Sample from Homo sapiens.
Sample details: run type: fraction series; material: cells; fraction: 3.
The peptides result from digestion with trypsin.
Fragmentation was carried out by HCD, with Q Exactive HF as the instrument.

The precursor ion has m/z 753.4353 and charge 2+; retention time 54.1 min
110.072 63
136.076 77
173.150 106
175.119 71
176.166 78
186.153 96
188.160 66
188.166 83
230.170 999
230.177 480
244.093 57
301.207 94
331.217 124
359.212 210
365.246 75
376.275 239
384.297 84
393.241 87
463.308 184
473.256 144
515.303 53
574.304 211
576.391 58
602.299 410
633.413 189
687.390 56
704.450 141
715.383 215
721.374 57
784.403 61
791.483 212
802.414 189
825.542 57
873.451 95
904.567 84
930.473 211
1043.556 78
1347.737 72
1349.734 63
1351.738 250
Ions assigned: {"376.28": "y1+", "463.31": "y2+", "576.39": "y3+", "633.41": "y4+", "704.45": "y5+", "791.48": "y6+", "904.57": "y7+", "359.21": "b1+", "473.26": "b2+", "602.30": "b3+", "715.38": "b4+", "802.41": "b5+", "873.45": "b6+", "930.47": "b7+", "1043.56": "b8+", "784.40": "b5-H2O+", "331.22": "a1+", "574.30": "a3+", "687.39": "a4+", "244.09": "internal-NE", "230.17": "whole tag"}
First choice: [+229.1629]-ENELSAGLSK[+229.1629], probability 0.99
Monoisotopic mass: 1504.8503 Da; Precursor error: +3.8 ppm; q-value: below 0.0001; From protein: Geminin (GMNN, O75496); Taxon: Homo sapiens; Precursor neutral mass: 1504.856 Da